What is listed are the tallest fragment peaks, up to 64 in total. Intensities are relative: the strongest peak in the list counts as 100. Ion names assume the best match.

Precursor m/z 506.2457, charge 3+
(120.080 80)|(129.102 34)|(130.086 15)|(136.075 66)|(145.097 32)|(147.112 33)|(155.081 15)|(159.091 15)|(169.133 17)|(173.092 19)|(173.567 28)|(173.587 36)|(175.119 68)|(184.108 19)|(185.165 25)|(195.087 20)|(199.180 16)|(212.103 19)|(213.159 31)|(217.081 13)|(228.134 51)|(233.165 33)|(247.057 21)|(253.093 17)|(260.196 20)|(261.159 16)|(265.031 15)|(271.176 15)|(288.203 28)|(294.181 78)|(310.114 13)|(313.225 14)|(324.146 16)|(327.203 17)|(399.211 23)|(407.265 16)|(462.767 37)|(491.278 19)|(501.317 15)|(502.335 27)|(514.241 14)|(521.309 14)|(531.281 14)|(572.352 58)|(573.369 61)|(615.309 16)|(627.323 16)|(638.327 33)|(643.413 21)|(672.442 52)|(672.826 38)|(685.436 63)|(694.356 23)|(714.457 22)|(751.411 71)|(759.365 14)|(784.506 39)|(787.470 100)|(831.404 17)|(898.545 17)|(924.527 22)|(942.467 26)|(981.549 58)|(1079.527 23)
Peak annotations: 175.119 y1 +R, 288.203 y2 +L, 502.335 y4 +TL, 573.369 y5 +A, 672.442 y6 +V, 787.470 y7 +D, 924.527 y8 +H, 462.767 y8 2+, 981.549 y9 +G, 491.278 y9 2+, 615.309 y11 2+ +C(mmts)V, 672.826 y12 2+ +D, 173.092 b2 +AT, 271.176 y2-NH3, 155.081 b2-H2O, 145.097 a2, 310.114 int. GHD
Suggested sequence: ATDC(mmts)VGHDVATLLR
Conf.: 0.99
Chemical formula: C62H105N19O21S2
Share of listed intensity explained: 32%
Bond coverage: 10 of 13
Protein: Hexokinase-1 (Hk1, P17710)
Protein positions: 681-694
Precursor neutral mass: 1515.715 Da
Stretches of unproven order: A1-T2, C4-V5, T11-L12
Another precursor seems to contribute: LNVLANVIR (2+, m/z 506.32): 228.134 b2, 327.203 b3, 501.317 y4, 572.352 y5, 685.436 y6, 784.506 y7, 898.545 y8

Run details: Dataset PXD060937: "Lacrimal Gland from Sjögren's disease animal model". Organism of origin: Mus musculus. The sample: material: lacrimal gland; strain: NOR/LtJ (NOD-derived); health: Sjögren's disease model (dry eye); time: 38 weeks of age; extract: urea lysate, S-Trap tryptic digest. Enzyme: trypsin. For these measurements the instrument was Orbitrap Fusion ETD and fragmentation was done by HCD.